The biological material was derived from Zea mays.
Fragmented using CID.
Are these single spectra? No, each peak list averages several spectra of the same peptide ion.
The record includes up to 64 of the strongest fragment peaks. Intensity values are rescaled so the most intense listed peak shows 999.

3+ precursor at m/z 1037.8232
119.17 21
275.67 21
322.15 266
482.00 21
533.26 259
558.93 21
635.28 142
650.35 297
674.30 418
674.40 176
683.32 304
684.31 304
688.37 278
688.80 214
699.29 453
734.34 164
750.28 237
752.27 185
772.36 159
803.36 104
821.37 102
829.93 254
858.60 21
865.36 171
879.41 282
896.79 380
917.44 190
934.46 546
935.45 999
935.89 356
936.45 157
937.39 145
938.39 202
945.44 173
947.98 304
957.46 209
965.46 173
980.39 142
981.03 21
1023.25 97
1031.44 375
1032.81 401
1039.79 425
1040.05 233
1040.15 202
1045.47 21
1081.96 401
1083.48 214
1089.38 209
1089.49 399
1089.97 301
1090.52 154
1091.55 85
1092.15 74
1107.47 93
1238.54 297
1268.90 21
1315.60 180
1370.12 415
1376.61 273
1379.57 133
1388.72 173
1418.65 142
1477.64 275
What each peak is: 322.15: y2 +M[+15.9949]R, 752.27: y6, 865.36: y7 +I, 1107.47: y10 +AGN, 935.89: y16 2+, 1089.49: y19 2+ +PPI, 821.37: b7, 934.46: b8 +I, 1388.72: b12, 674.30: b6-H2O, 803.36: b7-H2O
ID: IFTGSWEIPPIFSC[+57.0215]LQQAGNIDDAEM[+15.9949]R
ID confidence: 90%
Modified residues: carbamidomethylation on C14 and oxidation on M26 | Calculated mass: 3110.4478 Da | Intensity explained: 19% | Backbone bonds with an ion: 8 of 26 | Order not fixed by the main ion series: I1-E7, P9-I11, S13-Q17, A18-N20, D22-E25, M26-R27